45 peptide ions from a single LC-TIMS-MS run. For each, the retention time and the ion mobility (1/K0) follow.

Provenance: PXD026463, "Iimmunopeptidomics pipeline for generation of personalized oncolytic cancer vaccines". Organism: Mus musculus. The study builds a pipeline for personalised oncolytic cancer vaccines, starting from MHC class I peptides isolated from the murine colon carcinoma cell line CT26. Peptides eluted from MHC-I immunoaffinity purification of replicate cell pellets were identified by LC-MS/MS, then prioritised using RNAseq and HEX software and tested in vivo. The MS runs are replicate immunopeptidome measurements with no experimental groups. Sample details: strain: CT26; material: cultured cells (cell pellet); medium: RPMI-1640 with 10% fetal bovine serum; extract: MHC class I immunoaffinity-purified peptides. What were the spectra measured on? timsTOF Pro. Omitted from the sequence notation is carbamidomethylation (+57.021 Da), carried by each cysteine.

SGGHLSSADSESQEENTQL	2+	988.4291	13.2	1.152
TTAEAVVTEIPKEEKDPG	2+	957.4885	16.6	1.242
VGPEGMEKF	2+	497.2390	15.9	0.821
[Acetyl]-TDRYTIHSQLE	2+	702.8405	16.6	1.008
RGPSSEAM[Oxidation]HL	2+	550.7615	3.4	0.913
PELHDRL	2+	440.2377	13.1	0.802
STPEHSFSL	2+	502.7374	15.9	0.859
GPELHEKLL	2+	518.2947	16.7	0.880
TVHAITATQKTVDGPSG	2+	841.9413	11.7	1.117
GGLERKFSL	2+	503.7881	14.8	0.884
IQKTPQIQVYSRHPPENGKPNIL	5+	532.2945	15.4	0.905
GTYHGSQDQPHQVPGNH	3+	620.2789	10.8	0.913
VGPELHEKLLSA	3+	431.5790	16.8	0.760
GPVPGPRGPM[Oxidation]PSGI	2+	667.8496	15.4	0.968
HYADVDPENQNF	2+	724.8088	17.1	0.989
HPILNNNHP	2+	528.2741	9.0	0.897
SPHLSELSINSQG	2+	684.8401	17.2	0.995
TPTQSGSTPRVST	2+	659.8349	10.5	0.985
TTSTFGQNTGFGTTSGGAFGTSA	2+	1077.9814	22.6	1.230
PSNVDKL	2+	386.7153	11.8	0.750
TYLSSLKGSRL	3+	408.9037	15.3	0.816
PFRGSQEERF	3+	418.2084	12.5	0.759
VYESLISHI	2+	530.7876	21.5	0.913
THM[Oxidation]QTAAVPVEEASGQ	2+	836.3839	13.1	1.087
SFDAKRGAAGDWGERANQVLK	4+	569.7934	15.1	0.866
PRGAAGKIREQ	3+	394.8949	9.2	0.772
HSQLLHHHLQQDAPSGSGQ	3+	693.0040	9.6	0.915
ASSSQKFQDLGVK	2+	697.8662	13.8	1.036
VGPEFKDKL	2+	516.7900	14.0	0.858
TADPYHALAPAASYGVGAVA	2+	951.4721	23.1	1.162
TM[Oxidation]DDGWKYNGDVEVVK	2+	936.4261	17.2	1.158
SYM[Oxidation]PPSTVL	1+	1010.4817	20.4	0.961
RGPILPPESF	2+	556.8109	20.5	0.887
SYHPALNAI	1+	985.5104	16.4	0.771
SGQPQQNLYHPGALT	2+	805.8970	16.1	1.074
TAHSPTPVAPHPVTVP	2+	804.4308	15.0	1.080
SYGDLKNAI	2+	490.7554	16.5	0.860
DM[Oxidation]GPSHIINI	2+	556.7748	20.3	0.888
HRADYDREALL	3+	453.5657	12.5	0.790
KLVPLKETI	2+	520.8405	15.5	0.887
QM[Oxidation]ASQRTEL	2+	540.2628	3.8	0.862
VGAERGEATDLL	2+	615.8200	17.4	0.928
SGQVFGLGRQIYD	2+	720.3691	20.9	1.015
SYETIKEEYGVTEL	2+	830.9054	21.0	1.083
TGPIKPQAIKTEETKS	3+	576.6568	10.4	0.891